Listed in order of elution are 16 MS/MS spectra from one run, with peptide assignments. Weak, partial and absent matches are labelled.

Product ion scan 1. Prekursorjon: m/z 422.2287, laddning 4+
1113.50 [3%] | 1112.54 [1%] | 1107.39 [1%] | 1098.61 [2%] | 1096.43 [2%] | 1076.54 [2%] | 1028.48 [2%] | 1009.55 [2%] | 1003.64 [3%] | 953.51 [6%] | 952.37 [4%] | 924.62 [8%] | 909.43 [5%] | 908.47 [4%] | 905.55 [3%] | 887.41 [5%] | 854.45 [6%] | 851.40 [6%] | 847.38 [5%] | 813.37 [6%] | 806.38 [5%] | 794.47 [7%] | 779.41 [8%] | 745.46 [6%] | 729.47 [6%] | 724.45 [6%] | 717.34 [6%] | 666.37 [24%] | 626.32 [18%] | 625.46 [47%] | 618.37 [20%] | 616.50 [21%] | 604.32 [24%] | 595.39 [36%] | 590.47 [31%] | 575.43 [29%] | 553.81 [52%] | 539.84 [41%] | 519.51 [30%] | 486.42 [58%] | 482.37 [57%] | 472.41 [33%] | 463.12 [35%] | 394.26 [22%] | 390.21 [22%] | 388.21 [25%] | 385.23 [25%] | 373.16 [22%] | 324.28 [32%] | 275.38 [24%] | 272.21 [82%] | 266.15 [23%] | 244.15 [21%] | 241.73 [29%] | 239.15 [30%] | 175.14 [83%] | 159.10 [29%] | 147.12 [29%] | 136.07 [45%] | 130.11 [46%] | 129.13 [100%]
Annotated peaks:
| m/z | ion |
|---|---|
| 175.14 | y1 +R |
| 272.21 | y2 +P |
| 595.39 | y5 +GHE |
| 666.37 | y6 +A |
| 779.41 | y7 +I |
| 390.21 | y7 2+ |
| 908.47 | y8 +E |
| 266.15 | b2 +KH |
| 394.26 | b3 +Q |
Likeliest peptide: KHQALQAEIAGHEPR selected as M+1 (0.90)

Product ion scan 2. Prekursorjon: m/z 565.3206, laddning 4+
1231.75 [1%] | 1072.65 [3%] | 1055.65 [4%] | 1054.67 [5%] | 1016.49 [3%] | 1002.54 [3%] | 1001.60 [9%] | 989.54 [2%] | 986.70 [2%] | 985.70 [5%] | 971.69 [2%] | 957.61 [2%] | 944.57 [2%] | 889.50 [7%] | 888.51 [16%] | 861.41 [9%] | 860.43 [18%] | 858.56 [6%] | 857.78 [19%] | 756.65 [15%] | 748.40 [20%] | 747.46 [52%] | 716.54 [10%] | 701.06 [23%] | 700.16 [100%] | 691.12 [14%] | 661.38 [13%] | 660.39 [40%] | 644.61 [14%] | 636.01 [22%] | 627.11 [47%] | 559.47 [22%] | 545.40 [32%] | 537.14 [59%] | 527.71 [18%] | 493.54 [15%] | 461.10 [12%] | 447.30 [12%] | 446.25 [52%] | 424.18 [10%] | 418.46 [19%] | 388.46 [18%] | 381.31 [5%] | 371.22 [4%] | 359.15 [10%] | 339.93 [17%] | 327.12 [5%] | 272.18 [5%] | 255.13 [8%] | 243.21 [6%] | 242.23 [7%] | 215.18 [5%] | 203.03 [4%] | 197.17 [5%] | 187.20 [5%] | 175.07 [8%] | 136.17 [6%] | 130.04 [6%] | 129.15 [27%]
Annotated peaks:
| m/z | ion |
|---|---|
| 175.07 | y1 +R |
| 418.46 | y7 2+ |
| 989.54 | y9 +PG |
| 215.18 | b2 +TL |
| 559.47 | b6 |
| 660.39 | b7 +T |
| 359.15 | b8 2+ +G |
| 197.17 | b2-H2O |
| 187.20 | a2 |
| 661.38 | b7 iso1 |
Likeliest peptide: TLGLSSTGLTKLPPGFLTAMPR (0.65)

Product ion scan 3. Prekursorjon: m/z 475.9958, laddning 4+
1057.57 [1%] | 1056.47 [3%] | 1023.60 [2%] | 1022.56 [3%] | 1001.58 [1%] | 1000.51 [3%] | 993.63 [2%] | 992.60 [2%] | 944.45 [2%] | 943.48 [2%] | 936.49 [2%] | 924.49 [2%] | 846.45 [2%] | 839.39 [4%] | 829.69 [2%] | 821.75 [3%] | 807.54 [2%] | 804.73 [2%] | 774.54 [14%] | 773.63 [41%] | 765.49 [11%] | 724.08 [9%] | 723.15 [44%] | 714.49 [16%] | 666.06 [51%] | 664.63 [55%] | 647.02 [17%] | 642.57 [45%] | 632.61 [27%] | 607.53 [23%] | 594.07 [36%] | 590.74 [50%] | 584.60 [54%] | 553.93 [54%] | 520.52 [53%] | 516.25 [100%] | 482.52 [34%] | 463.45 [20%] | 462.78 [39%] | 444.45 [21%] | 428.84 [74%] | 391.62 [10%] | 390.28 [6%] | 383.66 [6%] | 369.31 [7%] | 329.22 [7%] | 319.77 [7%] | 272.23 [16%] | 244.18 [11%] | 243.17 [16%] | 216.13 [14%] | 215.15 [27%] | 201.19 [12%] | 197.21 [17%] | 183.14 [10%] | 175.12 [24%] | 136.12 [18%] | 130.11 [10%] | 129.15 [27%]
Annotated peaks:
| m/z | ion |
|---|---|
| 175.12 | y1 +R |
| 391.62 | y6 2+ |
| 924.49 | y8 +AA |
| 462.78 | y8 2+ |
| 520.52 | y9 2+ +D |
| 584.60 | y10 2+ +K |
| 390.28 | y10 3+ |
| 666.06 | y11 2+ +Y |
| 444.45 | y11 3+ |
| 723.15 | y12 2+ +N |
| 482.52 | y12 3+ |
| 773.63 | y13 2+ +T |
| 553.93 | y14 3+ +L |
| 243.17 | b2 +(+42.01)-AE |
| 807.54 | b14 2+ |
| 765.49 | y6-NH3 |
| 1022.56 | y9-NH3 |
| 215.15 | a2 |
| 136.12 | imm(Y) |
| 1023.60 | y9-NH3 iso1 |
Likeliest peptide: (+42.01)-AELTNYKDAASNRHLR (0.95)

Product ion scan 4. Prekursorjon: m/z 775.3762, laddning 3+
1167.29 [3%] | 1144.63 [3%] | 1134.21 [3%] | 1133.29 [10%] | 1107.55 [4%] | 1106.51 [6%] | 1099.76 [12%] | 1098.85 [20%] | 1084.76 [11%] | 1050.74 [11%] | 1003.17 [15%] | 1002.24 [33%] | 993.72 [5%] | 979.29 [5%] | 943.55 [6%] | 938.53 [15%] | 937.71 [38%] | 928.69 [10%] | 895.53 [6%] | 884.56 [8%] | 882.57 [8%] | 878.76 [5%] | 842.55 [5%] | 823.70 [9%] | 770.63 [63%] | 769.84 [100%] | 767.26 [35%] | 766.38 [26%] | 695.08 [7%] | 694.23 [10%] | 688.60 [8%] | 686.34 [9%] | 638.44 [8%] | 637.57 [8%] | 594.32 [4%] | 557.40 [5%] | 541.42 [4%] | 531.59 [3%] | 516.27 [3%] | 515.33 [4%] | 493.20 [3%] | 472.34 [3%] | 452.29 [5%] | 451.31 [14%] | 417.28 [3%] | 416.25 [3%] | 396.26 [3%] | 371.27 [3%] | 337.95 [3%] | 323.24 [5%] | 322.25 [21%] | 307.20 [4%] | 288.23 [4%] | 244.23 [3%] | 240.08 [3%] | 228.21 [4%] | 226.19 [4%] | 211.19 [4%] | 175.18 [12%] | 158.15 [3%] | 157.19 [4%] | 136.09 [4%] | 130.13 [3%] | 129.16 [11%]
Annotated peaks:
| m/z | ion |
|---|---|
| 175.18 | y1 +R |
| 322.25 | y2 +F |
| 451.31 | y3 +E |
| 226.19 | y3 2+ |
| 884.56 | y14 2+ |
| 1084.76 | y18 2+ |
| 228.21 | b2 +RA |
| 557.40 | b5 +TVE |
| 694.23 | b12 2+ |
| 937.71 | b16 2+ |
| 1002.24 | b17 2+ +E |
| 157.19 | y1-H2O |
| 211.19 | b2-NH3 |
| 928.69 | b16-H2O 2+ |
| 129.16 | a1 |
| 769.84 | prec-H2O 3+ |
| 452.29 | y3 iso1 |
Likeliest peptide: RATVETTLRETQEENDEFR (0.85)

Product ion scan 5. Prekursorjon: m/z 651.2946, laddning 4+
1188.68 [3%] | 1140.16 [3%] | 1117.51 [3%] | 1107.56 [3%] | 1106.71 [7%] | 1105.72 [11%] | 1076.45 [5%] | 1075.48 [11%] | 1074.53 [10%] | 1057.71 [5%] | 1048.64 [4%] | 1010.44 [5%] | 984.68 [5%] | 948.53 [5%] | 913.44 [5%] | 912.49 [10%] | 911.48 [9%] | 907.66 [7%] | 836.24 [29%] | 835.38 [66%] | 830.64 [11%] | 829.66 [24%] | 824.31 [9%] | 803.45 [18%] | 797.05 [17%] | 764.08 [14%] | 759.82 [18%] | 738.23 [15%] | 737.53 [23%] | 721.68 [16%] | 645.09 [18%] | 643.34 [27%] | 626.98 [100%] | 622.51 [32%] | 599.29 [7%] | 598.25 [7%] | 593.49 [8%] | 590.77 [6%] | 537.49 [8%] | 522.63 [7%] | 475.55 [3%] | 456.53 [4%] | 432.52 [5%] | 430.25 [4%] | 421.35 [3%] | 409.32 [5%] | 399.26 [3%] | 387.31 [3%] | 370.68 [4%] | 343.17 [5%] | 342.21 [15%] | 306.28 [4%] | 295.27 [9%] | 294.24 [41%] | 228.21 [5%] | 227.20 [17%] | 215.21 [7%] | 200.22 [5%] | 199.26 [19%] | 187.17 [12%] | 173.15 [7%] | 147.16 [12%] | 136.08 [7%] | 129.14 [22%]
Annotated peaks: no assignments
Likeliest peptide: not identified

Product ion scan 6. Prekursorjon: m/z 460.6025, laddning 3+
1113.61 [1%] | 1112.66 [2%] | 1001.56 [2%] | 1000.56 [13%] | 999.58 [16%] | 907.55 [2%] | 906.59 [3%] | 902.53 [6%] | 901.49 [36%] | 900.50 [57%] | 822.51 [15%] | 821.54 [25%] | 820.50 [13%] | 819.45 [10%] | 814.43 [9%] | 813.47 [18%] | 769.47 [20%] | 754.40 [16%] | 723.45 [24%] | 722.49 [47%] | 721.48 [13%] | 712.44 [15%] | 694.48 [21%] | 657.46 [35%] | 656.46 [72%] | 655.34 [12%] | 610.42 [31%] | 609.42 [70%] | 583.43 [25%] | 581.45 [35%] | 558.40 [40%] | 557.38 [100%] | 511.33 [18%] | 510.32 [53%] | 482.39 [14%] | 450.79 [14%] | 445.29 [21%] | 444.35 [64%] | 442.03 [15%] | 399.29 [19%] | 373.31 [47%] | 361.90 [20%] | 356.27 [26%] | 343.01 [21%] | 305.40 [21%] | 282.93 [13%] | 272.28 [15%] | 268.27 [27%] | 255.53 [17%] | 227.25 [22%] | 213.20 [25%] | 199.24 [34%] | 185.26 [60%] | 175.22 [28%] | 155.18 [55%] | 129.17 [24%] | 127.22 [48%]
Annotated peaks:
| m/z | ion |
|---|---|
| 583.43 | y5 |
| 712.44 | y6 +E |
| 813.47 | y7 +T |
| 272.28 | y7 3+ |
| 900.50 | y8 +S |
| 450.79 | y8 2+ |
| 999.58 | y9 +V |
| 1112.66 | y10 +L |
| 155.18 | b2 +GP |
| 268.27 | b3 +L |
| 399.29 | b8 2+ |
| 129.17 | y1-H2O |
| 127.22 | a2 |
| 442.03 | y8-H2O 2+ or y12 3+ |
| 814.43 | y7 iso1 |
| 901.49 | y8 iso1 |
| 1000.56 | y9 iso1 |
| 1113.61 | y10 iso1 |
Likeliest peptide: GPLLVSTESHLVK (0.95)

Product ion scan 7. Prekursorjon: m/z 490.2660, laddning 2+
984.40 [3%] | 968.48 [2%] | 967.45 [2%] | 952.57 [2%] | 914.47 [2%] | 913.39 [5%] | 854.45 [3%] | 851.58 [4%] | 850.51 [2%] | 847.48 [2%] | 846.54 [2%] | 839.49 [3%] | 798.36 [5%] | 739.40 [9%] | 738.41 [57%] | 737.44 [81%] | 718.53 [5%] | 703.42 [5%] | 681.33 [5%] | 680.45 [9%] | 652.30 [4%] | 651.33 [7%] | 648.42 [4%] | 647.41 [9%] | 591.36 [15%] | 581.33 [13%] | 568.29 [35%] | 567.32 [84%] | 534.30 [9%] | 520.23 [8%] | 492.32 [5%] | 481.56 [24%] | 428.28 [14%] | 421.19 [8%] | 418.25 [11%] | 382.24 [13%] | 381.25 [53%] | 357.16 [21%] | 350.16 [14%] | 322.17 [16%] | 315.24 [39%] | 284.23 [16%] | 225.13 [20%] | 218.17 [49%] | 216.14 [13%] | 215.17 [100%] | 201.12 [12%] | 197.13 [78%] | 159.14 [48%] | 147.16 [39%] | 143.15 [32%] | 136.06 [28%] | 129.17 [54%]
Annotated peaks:
| m/z | ion |
|---|---|
| 147.16 | y1 +K |
| 218.17 | y2 +A |
| 381.25 | y3 +Y |
| 567.32 | y4 +W |
| 284.23 | y4 2+ |
| 680.45 | y5 +L |
| 737.44 | y6 +G |
| 850.51 | y7 +I |
| 129.17 | y1-H2O |
| 201.12 | y2-NH3 |
| 225.13 | b2-H2O |
| 581.33 | b5-H2O |
| 215.17 | a2 |
| 481.56 | prec-H2O 2+ |
| 136.06 | imm(Y) |
| 159.14 | imm(W) |
| 382.24 | y3 iso1 |
| 568.29 | y4 iso1 |
| 681.33 | y5 iso1 |
Likeliest peptide: EIGLWYAK (0.99)

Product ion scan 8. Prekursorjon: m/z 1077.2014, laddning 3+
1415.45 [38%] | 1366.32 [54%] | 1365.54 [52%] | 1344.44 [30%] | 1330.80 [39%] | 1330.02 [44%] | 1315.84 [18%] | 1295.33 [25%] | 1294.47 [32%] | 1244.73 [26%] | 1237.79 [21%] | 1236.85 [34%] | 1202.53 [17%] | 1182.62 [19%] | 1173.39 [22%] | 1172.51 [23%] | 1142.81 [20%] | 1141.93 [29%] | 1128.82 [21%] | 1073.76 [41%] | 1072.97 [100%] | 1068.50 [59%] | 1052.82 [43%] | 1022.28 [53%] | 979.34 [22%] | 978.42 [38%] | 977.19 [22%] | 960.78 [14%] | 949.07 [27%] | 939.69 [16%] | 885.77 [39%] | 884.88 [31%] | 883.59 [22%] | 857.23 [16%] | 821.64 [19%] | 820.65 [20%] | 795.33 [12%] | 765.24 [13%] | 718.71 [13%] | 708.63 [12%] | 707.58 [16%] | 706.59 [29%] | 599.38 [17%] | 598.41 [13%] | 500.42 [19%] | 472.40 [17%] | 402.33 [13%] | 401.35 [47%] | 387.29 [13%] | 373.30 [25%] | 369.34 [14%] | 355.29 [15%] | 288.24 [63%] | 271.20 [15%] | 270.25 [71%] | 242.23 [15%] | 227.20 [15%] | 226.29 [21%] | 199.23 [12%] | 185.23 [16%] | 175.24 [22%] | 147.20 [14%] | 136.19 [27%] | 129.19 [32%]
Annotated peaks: no assignments
Likeliest peptide: unknown

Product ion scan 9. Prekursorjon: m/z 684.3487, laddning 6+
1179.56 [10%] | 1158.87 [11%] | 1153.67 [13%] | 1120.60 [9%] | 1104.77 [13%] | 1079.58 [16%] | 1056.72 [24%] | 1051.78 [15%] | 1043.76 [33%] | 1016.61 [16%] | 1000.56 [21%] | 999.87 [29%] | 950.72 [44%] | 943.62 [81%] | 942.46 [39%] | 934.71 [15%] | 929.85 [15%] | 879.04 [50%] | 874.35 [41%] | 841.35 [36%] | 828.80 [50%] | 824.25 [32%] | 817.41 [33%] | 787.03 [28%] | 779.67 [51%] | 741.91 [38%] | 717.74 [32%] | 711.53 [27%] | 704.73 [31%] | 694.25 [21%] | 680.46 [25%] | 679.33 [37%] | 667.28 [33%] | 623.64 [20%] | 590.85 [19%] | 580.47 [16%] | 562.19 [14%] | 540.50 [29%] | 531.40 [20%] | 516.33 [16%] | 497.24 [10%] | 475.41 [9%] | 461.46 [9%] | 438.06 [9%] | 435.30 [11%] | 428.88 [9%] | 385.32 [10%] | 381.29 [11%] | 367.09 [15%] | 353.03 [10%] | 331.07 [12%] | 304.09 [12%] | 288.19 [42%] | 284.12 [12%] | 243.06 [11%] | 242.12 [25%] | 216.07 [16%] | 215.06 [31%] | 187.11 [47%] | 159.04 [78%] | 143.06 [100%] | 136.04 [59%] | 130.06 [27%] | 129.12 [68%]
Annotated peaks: no assignments
Likeliest peptide: not identified

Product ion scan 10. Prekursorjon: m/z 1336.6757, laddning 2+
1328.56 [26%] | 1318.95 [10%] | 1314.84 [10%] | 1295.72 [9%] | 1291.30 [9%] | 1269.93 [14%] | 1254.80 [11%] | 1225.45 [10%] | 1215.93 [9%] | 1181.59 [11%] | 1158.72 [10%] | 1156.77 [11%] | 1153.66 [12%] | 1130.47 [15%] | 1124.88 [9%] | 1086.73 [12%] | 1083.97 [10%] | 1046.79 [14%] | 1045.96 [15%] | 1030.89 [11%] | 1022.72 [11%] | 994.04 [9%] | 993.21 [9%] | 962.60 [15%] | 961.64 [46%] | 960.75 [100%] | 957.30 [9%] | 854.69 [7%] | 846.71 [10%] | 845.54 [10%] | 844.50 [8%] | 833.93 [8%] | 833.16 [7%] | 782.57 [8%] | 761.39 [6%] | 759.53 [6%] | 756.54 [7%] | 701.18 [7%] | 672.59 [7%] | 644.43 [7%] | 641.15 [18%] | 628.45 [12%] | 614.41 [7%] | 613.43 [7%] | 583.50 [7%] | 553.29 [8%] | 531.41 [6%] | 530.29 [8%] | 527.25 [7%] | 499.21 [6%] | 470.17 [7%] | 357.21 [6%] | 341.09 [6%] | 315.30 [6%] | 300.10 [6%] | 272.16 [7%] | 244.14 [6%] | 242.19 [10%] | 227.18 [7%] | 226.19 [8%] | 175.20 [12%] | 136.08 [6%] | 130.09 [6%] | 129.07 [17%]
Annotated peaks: no assignments
Likeliest peptide: no confident match

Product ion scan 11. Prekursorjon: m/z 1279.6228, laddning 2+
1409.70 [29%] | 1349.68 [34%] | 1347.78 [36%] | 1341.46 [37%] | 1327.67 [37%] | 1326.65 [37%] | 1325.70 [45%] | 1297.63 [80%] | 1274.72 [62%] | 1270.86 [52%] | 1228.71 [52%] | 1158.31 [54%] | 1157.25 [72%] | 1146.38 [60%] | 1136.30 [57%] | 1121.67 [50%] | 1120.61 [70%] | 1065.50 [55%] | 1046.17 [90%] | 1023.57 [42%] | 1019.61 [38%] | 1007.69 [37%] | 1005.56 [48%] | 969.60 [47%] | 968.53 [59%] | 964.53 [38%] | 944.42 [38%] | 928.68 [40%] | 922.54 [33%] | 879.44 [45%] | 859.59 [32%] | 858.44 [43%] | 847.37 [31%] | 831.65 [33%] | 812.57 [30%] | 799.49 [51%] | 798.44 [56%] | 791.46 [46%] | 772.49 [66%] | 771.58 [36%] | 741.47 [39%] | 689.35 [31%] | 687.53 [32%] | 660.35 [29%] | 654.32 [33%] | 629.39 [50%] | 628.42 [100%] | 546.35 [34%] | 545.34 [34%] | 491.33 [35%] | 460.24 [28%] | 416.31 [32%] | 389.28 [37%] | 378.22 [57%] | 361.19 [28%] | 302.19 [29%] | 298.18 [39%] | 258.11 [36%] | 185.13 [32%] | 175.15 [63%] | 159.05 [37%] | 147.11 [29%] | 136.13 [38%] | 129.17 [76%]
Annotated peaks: no assignments
Likeliest peptide: no reliable match

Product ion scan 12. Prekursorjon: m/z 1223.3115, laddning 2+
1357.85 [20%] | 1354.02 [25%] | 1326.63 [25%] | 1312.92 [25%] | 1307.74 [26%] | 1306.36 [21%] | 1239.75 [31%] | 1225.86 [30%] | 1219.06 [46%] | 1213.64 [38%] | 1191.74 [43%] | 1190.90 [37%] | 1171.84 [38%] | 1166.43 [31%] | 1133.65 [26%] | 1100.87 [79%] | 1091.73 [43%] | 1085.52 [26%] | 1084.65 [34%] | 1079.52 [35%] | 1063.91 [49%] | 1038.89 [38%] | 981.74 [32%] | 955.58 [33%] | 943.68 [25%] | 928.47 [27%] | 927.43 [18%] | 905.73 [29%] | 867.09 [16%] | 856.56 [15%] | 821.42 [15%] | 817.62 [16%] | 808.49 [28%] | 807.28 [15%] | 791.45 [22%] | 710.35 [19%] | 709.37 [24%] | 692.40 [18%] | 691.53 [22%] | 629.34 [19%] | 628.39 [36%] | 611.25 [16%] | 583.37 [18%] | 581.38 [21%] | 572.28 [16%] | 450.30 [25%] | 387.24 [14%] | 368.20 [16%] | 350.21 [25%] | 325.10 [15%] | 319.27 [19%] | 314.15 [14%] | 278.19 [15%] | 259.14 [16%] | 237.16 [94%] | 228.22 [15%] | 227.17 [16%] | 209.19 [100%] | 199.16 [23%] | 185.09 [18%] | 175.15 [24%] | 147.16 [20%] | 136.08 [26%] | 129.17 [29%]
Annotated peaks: no assignments
Likeliest peptide: no reliable match

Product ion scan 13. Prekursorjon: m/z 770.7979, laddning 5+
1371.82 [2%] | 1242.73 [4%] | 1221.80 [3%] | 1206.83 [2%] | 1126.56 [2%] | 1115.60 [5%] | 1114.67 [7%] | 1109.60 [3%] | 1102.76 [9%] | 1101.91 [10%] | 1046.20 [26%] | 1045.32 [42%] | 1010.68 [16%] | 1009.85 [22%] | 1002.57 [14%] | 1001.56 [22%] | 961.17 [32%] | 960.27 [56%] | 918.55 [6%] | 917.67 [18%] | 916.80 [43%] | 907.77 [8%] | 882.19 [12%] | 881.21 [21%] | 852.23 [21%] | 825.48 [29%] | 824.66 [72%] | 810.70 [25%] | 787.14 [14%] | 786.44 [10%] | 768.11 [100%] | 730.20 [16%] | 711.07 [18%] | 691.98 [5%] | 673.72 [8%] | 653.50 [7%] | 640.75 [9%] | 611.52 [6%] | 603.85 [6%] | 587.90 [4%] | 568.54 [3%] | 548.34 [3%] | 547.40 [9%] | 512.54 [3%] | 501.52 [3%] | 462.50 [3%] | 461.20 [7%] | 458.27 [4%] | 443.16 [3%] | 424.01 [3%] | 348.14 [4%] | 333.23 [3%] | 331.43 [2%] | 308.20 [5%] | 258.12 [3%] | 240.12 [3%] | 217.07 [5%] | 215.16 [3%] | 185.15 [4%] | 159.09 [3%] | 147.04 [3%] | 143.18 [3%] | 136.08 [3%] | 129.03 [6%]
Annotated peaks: no assignments
Likeliest peptide: no reliable match

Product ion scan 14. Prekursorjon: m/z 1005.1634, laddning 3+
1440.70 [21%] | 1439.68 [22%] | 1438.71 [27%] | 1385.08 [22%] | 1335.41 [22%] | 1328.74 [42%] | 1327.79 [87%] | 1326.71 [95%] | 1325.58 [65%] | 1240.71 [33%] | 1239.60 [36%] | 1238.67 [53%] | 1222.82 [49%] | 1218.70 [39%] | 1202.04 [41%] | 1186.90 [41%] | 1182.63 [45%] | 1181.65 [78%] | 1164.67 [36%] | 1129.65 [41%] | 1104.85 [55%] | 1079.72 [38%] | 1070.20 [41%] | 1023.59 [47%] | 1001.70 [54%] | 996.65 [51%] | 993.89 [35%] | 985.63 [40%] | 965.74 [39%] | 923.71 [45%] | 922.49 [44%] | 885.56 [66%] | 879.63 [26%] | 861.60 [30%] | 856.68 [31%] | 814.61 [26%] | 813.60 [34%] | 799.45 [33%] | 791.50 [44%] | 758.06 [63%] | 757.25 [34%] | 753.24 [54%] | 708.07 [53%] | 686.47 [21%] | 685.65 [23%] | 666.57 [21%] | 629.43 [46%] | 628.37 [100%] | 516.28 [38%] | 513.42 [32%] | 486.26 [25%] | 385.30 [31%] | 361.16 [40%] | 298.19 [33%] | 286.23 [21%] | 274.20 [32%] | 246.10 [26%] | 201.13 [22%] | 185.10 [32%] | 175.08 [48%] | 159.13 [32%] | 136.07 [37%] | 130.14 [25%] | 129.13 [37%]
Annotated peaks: no assignments
Likeliest peptide: no confident match

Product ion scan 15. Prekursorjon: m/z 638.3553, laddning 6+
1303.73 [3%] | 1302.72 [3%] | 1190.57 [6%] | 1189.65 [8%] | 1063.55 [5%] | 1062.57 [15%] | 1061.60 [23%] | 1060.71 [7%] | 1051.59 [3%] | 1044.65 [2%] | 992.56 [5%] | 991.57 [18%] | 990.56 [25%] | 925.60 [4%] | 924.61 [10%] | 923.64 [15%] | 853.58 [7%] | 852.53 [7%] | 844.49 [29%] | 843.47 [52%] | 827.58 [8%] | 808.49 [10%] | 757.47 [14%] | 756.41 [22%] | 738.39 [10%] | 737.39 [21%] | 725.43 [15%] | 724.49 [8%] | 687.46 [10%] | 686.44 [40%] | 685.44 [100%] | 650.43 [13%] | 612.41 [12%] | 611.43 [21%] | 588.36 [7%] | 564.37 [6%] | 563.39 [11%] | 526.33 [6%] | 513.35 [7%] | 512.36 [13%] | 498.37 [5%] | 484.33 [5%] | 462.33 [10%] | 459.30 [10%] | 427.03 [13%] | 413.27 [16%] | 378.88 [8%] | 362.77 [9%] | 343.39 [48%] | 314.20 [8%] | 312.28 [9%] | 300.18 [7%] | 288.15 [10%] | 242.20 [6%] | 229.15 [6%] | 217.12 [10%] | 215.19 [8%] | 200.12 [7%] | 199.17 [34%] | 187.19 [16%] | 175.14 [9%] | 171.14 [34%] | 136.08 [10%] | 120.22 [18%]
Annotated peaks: no assignments
Likeliest peptide: none found

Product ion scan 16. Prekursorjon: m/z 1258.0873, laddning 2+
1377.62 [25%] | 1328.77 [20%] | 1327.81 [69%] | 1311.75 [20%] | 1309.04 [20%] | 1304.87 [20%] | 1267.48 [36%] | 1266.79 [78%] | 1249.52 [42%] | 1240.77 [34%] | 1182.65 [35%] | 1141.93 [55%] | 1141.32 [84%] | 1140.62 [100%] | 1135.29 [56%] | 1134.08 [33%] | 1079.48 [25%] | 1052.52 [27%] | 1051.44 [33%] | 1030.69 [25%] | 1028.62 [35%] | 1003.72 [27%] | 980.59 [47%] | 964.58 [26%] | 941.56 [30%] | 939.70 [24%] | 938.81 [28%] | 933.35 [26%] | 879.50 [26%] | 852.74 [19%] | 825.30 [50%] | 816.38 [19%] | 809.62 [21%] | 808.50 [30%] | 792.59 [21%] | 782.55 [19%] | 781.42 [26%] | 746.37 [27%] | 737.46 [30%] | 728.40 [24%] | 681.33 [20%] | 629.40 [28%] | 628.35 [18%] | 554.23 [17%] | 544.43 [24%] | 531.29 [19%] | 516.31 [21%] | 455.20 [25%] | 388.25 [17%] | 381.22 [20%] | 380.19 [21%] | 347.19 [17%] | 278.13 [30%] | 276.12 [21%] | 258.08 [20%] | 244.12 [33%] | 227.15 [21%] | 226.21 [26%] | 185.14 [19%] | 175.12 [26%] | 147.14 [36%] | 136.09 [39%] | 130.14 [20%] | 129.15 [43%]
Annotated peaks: no assignments
Likeliest peptide: no confident match

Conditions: Origin (species): Mus musculus. Sample details: strain: TX1072 female embryonic stem cell line or derived clone; material: embryonic stem cell nuclear extract; extract: anti-FLAG immunoprecipitation, on-bead digest. Proteins were digested with trypsin. Instrument used: Orbitrap Fusion. Fragmentation used: HCD. Fragment tolerance: 0.5 m/z.